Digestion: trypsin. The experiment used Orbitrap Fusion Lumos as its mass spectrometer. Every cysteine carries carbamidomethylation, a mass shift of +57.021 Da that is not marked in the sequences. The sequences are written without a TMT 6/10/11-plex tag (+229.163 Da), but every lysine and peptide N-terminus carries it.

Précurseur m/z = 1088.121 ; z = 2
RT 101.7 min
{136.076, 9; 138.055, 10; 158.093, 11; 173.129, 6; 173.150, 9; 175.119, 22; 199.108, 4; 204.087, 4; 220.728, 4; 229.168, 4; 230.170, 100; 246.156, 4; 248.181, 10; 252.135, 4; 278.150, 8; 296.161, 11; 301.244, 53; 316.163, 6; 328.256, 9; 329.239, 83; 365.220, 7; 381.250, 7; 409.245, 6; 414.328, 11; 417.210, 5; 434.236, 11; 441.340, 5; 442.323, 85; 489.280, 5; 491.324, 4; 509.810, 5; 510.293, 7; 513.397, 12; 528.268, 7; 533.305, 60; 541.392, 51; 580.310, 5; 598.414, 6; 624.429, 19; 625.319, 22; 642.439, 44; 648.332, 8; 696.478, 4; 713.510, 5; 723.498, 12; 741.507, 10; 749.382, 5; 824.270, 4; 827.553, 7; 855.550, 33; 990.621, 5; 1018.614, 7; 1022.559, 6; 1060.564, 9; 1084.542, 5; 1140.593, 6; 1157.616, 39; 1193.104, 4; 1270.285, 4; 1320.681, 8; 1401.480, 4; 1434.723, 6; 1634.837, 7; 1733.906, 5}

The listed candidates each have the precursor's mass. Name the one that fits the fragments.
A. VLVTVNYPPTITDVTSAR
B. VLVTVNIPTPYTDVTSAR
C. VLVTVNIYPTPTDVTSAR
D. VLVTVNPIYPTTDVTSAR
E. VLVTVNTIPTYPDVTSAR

VLVTVNYPPTITDVTSAR, option A. b and y ions with a match: 19 for A, 16 for B, 16 for C, 16 for D and 15 for E.

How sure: 99%
Ion assignments:
Y immonium	136.076
y1-NH3	158.093
y1	175.119
int PT	199.108
cleaved tag	230.170
y2	246.156
int PPT-H2O	278.150
int PPT	296.161
a1	301.244
y3-NH3	316.163
b1	329.239
int PPTI	409.245
a2	414.328
y4-NH3	417.210
y4	434.236
b2	442.323
int PPTIT	510.293
a3	513.397
int PTITD	528.268
y5	533.305
b3	541.392
b4-H2O	624.429
int PPTITD	625.319
b4	642.439
y6	648.332
a5	713.510
b5-H2O	723.498
b5	741.507
y7	749.382
a6	827.553
b6	855.550
a7	990.621
b7	1018.614
y10	1060.564
y11-NH3	1140.593
y11	1157.616
y12	1320.681
y13	1434.723
y15	1634.837
y16	1733.906